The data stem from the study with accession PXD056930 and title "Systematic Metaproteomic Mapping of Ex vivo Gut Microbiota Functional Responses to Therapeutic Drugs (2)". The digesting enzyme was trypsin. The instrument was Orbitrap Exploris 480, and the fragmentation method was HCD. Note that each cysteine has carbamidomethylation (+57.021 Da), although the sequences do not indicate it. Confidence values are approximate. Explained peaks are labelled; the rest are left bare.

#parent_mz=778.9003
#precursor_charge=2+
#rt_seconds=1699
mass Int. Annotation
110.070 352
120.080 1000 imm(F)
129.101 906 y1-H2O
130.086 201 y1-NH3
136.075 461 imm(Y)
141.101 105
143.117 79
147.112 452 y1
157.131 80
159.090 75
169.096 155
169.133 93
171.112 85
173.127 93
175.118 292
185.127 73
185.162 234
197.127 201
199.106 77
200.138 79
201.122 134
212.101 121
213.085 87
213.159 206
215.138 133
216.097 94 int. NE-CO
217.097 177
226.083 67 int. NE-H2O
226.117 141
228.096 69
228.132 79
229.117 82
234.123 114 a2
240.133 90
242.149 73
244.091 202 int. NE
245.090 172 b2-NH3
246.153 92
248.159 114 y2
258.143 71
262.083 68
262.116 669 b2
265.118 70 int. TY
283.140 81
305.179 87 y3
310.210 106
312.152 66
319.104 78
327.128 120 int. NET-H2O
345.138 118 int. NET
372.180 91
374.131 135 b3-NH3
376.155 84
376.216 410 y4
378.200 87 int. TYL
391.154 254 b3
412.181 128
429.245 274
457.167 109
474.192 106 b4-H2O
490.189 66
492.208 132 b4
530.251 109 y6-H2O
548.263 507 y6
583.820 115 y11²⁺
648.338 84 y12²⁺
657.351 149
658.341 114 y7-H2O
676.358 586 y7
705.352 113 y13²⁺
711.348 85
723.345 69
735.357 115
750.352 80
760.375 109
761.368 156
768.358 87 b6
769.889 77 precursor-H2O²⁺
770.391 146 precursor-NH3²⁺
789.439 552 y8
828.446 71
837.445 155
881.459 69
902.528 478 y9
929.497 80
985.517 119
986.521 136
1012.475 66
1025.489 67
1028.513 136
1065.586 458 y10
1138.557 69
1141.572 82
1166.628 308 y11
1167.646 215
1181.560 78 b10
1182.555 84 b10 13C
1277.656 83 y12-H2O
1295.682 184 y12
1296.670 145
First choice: FNETYLLKGDAGTK
How sure: confident
Mods: none
Elemental formula: C70H109N17O23
Calculated mass: 1555.7882 Da
Share of listed intensity explained: 59%
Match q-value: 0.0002
Observed mass: 1555.786 Da